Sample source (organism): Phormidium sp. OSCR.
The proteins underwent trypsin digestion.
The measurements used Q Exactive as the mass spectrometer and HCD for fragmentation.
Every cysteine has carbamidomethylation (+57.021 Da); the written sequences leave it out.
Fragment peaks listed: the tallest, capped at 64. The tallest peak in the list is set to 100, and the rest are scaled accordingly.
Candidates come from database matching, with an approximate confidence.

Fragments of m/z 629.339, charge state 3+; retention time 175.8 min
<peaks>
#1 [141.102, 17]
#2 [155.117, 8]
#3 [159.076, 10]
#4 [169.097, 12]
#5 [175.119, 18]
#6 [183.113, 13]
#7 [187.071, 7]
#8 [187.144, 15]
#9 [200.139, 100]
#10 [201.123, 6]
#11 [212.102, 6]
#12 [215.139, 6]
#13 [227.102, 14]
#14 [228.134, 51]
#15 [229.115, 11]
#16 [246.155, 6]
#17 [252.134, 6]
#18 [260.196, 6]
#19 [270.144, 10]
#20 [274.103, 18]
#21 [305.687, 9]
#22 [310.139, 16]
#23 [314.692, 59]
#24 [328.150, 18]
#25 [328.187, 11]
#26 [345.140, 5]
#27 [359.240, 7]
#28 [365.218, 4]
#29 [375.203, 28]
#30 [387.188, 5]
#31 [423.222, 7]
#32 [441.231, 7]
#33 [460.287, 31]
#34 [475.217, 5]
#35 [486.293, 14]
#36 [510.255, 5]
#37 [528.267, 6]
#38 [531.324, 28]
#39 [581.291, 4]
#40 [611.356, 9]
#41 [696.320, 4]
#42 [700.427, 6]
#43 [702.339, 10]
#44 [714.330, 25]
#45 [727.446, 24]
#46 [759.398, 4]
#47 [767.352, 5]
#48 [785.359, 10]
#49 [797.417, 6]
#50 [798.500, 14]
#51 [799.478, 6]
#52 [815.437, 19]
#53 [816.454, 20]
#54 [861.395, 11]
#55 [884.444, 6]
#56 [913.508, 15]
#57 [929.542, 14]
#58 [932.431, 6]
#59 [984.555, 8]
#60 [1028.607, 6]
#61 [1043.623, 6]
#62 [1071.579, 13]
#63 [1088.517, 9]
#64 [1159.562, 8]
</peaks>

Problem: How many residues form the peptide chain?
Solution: 18 residues long.

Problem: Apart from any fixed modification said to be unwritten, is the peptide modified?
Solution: No, none to report.

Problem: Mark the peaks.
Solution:
mz,ion
200.139,a(2)+
314.692,y(6)++
228.134,b(2)+
460.287,y(4)+
531.324,y(5)+
375.203,b(3)+
727.446,y(7)+
328.150,int(PET)
175.119,y(1)+
274.103,int(SAD)
141.102,int(PA-CO)
310.139,int(PET-H2O)
913.508,y(9)+
187.144,int(TL-CO)
227.102,int(PE)
183.113,int(LS-H2O)
1071.579,y(11)+
169.097,int(PA)
270.144,int(PAT)
702.339,b(6)+
159.076,int(SA)
305.687,y(6)-H2O++
1088.517,b(10)+
611.356,y(6)-NH3+
984.555,y(10)+
1159.562,b(11)+
441.231,int(PETL)
359.240,y(3)+
187.071,int(AD)
528.267,int(PETLS)
201.123,int(LS)
797.417,b(7)-H2O+
252.134,int(PAT-H2O)
884.444,b(8)-H2O+
246.155,y(2)+
215.139,int(TL)
387.188,int(LSAD)
345.140,int(SADA)
475.217,int(FPET)

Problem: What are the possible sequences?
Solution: NIFPETLSADAVPATIAR 99%

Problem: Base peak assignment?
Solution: What appears at m/z 200.139 is a(2)+, namely the first 2 residues (NI), charge 1+, minus CO.

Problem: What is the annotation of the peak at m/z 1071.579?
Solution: Ion: y(11)+. m/z: 1071.579. Corresponds to the last 11 residues (SADAVPATIAR), charge 1+.

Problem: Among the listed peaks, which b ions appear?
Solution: b2, b3, b6, b10 and b11.